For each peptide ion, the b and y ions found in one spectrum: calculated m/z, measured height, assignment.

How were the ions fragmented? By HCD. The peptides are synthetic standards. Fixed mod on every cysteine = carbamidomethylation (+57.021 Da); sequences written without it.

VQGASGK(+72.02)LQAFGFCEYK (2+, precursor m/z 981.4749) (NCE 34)
    147.113	56.7 <y1>
    228.134	75.6 <b2>
    285.156	100.0 <b3>
    310.176	42.9 <y2>
    356.193	22.2 <b4>
    439.219	15.6 <y3>
    700.362	18.5 <b7>
    803.339	22.5 <y6>
    1519.725	24.4 <y12>

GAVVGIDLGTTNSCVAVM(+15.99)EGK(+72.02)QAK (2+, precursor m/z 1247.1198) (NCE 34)
    147.113	12.3 <y1>
    218.150	16.2 <y2>
    228.134	100.0 <b3>
    327.203	27.0 <b4>
    346.208	25.7 <y3>
    384.224	39.4 <b5>
    546.325	18.9 <y4>
    603.346	67.1 <y5>
    612.335	26.8 <b7>
    732.389	38.7 <y6>
    879.424	67.9 <y7>
    978.492	41.3 <y8>
    1049.530	78.0 <y9>
    1761.851	29.3 <b18>

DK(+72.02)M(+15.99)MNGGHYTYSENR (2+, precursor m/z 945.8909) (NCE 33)
    175.119	30.4 <y1>
    289.162	61.5 <y2>
    316.150	100.0 <b2>
    418.204	11.5 <y3>
    463.186	49.5 <b3>
    505.237	66.0 <y4>
    535.239	11.1 <y8++>
    563.749	5.0 <y9++>
    592.260	10.2 <y10++>
    649.281	13.8 <y11++>
    668.300	54.2 <y5>
    714.802	15.5 <y12++>
    769.348	84.3 <y6>
    788.319	8.0 <y13++>
    932.411	91.8 <y7>
    959.371	15.5 <b8>
    1069.470	40.3 <y8>
    1126.491	36.4 <y9>
    1183.513	93.0 <y10>
    1297.556	80.8 <y11>
    1428.596	51.0 <y12>

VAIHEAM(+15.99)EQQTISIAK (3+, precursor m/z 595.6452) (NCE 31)
    147.113	99.9 <y1>
    171.113	52.8 <b2>
    218.150	77.5 <y2>
    284.197	3.4 <b3>
    331.234	22.5 <y3>
    384.689	12.2 <b7++>
    418.266	92.8 <y4>
    421.256	16.5 <b4>
    449.210	31.2 <b8++>
    509.282	4.3 <y9++>
    513.240	27.0 <b9++>
    531.350	82.9 <y5>
    550.298	17.8 <b5>
    577.269	97.4 <b10++>
    618.319	18.7 <y11++>
    621.336	87.3 <b6>
    627.793	10.8 <b11++>
    632.398	91.2 <y6>
    751.369	11.3 <y13++>
    760.456	100.0 <y7>
    768.371	76.5 <b7>
    807.911	9.8 <y14++>
    843.430	11.1 <y15++>
    888.515	16.3 <y8>
    897.413	67.8 <b8>
    1017.557	14.5 <y9>
    1025.472	4.3 <b9>
    1153.531	3.6 <b10>

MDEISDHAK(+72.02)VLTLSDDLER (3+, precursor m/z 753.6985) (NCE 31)
    175.119	68.6 <y1>
    209.126	0.4 <y3++>
    247.075	74.9 <b2>
    304.162	39.5 <y2>
    376.117	29.5 <b3>
    417.246	38.5 <y3>
    424.211	5.1 <y7++>
    450.182	1.5 <b8++>
    489.201	11.5 <b4>
    532.273	48.2 <y4>
    599.774	7.0 <b10++>
    647.299	45.3 <y5>
    706.840	8.5 <b12++>
    734.332	100.0 <y6>
    763.382	0.7 <b13++>
    784.918	3.9 <y13++>
    828.319	2.4 <b7>
    847.416	62.8 <y7>
    885.947	2.4 <y15++>
    899.356	4.9 <b8>
    942.489	11.5 <y16++>
    948.463	96.0 <y8>
    978.467	1.5 <b17++>
    1007.010	5.9 <y17++>
    1061.547	51.9 <y9>
    1064.524	20.4 <y18++>
    1099.472	48.4 <b9>
    1160.616	22.4 <y10>
    1198.541	45.2 <b10>
    1311.625	15.9 <b11>
    1360.732	9.7 <y11>
    1431.769	2.1 <y12>
    1568.828	2.3 <y13>

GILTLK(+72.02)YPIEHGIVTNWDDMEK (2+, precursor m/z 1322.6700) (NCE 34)
    147.113	50.1 <y1>
    171.113	55.4 <b2>
    284.197	71.9 <b3>
    385.245	100.0 <b4>
    407.196	37.6 <y3>
    522.223	52.6 <y4>
    637.250	30.8 <y5>
    823.329	31.0 <y6>
    937.372	24.0 <y7>
    1038.420	45.2 <y8>
    1137.488	51.8 <y9>
    1307.594	54.0 <y11>
    1444.653	61.6 <y12>
    1783.832	83.1 <y15>

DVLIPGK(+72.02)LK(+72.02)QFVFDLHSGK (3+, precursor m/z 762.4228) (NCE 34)
    147.113	4.5 <y1>
    204.134	3.0 <y2>
    215.103	100.0 <b2>
    291.166	21.2 <y3>
    328.187	67.1 <b3>
    428.225	17.6 <y4>
    541.309	19.5 <y5>
    656.336	9.7 <y6>
    803.405	21.0 <y7>
    902.473	11.1 <y8>
    922.999	25.6 <y15++>
    979.541	2.1 <y16++>
    1049.542	15.8 <y9>
    1177.600	13.3 <y10>
    1377.716	14.5 <y11>
    1490.800	8.3 <y12>

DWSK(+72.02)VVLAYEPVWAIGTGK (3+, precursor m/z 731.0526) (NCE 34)
    147.113	4.5 <y1>
    204.134	13.0 <y2>
    302.114	21.8 <b2>
    305.182	13.8 <y3>
    362.203	47.8 <y4>
    366.706	0.8 <y7++>
    389.146	2.6 <b3>
    394.203	3.2 <b6++>
    450.745	4.4 <b7++>
    464.766	17.9 <y9++>
    475.287	43.7 <y5>
    529.287	1.4 <y10++>
    546.325	41.5 <y6>
    589.262	12.6 <b4>
    688.330	28.4 <b5>
    732.404	82.3 <y7>
    787.398	27.9 <b6>
    831.472	15.9 <y8>
    900.483	14.3 <b7>
    928.525	100.0 <y9>
    971.520	18.3 <b8>
    1057.568	13.5 <y10>
    1134.583	2.1 <b9>
    1220.631	10.1 <y11>
    1291.668	7.1 <y12>
    1404.752	2.5 <y13>

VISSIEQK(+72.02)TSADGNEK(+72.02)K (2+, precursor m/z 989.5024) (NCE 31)
    147.113	25.4 <y1>
    213.160	79.5 <b2>
    300.192	19.8 <b3>
    347.229	44.3 <y2>
    387.224	22.6 <b4>
    476.271	12.4 <y3>
    500.308	12.6 <b5>
    511.243	1.8 <y9++>
    590.314	19.7 <y4>
    611.302	3.0 <y10++>
    629.350	14.5 <b6>
    647.336	60.1 <y5>
    675.331	9.5 <y11++>
    757.409	9.3 <b7>
    762.363	72.9 <y6>
    816.392	4.4 <b15++>
    833.400	39.7 <y7>
    916.450	1.1 <b16++>
    920.432	82.0 <y8>
    939.968	1.2 <y16++>
    957.525	7.1 <b8>
    1021.480	100.0 <y9>
    1058.573	6.8 <b9>
    1221.596	47.2 <y10>
    1349.654	30.8 <y11>
    1478.697	57.9 <y12>
    1502.733	0.4 <b14>
    1591.781	9.1 <y13>
    1678.813	3.6 <y14>
    1765.845	9.1 <y15>

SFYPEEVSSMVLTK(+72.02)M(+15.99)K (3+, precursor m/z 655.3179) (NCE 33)
    147.113	28.0 <y1>
    235.108	68.1 <b2>
    294.148	40.4 <y2>
    298.160	5.1 <y4++>
    354.702	11.1 <y5++>
    398.171	12.5 <b3>
    494.264	38.4 <y3>
    595.312	94.2 <y4>
    624.266	3.6 <b5>
    708.396	100.0 <y5>
    753.309	17.5 <b6>
    783.891	9.1 <y13++>
    807.464	95.3 <y6>
    852.377	15.0 <b7>
    865.423	5.7 <y14++>
    938.505	87.0 <y7>
    1025.537	12.5 <y8>
    1112.569	29.8 <y9>
    1211.637	13.9 <y10>
    1340.680	5.0 <y11>

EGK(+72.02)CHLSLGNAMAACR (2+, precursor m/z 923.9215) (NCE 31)
    175.119	100.0 <y1>
    187.071	7.0 <b2>
    387.187	76.9 <b3>
    425.687	12.6 <y8++>
    679.301	1.0 <y6>
    797.361	0.9 <b6>
    850.366	21.1 <y8>
    859.400	16.6 <y15++>
    884.393	15.5 <b7>
    997.477	2.1 <b8>
    1054.499	39.5 <b9>
    1163.566	8.3 <y11>
    1168.542	8.6 <b10>
    1300.625	2.6 <y12>
    1370.619	1.5 <b12>
    1672.724	3.4 <b15>

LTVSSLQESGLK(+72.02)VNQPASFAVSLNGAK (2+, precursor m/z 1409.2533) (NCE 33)
    218.150	12.7 <y2>
    275.171	15.5 <y3>
    389.214	27.1 <y4>
    589.330	99.8 <y6>
    688.399	17.1 <y7>
    759.436	31.5 <y8>
    906.504	19.4 <y9>
    993.536	15.5 <y10>
    1161.626	100.0 <y12>
    1289.685	16.0 <y13>

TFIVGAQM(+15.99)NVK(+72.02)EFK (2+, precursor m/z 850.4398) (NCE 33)
    147.113	9.9 <y1>
    249.123	100.0 <b2>
    294.181	10.8 <y2>
    362.207	30.1 <b3>
    423.224	5.8 <y3>
    556.276	2.2 <y8++>
    623.340	26.8 <y4>
    669.840	3.0 <y11++>
    722.408	6.8 <y5>
    836.451	11.1 <y6>
    983.487	11.1 <y7>
    1111.545	6.1 <y8>
    1182.582	8.5 <y9>
    1239.604	32.7 <y10>
    1338.672	14.4 <y11>
    1451.756	2.3 <y12>